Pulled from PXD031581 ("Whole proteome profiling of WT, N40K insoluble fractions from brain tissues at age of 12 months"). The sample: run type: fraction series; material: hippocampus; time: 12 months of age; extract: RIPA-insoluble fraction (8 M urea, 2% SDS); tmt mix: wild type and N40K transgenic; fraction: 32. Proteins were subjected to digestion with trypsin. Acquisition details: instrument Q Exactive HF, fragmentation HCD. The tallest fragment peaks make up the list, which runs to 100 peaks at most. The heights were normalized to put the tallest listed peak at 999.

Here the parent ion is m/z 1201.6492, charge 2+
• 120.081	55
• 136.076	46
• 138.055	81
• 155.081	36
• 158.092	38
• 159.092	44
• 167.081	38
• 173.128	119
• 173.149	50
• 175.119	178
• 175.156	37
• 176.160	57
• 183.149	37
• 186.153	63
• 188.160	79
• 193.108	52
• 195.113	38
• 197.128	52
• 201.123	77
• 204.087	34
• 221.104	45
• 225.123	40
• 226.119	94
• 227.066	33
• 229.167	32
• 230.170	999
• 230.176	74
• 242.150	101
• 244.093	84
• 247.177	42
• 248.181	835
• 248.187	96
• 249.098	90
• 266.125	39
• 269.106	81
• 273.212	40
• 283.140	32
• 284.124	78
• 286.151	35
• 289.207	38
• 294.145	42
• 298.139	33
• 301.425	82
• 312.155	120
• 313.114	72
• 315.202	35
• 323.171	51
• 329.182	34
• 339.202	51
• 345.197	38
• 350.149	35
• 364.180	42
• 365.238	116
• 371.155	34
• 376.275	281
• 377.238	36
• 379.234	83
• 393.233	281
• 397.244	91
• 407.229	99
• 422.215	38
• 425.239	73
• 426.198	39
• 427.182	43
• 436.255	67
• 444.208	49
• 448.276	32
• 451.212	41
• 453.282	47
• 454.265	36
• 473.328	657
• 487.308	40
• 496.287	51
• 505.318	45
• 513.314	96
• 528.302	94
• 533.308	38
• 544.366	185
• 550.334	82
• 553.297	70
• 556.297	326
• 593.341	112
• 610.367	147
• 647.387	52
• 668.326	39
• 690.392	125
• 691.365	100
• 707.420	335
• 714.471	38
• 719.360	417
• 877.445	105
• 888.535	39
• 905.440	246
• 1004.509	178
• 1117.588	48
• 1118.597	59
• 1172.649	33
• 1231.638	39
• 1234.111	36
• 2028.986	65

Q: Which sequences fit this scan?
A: (tmt)-YYYWVINPADSSGIAPK(tmt), 0.99

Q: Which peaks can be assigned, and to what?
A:
ion	m/z
imm. Y	136.08
imm. W	159.09
intact tag	230.17
internal-GIA	242.15
internal-NPA	283.14
internal-PAD	284.12
internal-SGIA	329.18
internal-GIAP	339.20
a1+	365.24
internal-PADS	371.16
y1+	376.28
b1+	393.23
y2+	473.33
a2+	528.30
y3+	544.37
b2+	556.30
a3+	691.37
y5+	714.47
b3+	719.36
a4+	877.45
y7+	888.54
b4+	905.44
b5+	1004.51
b6+	1117.59
b6+ M+1	1118.60
b7+	1231.64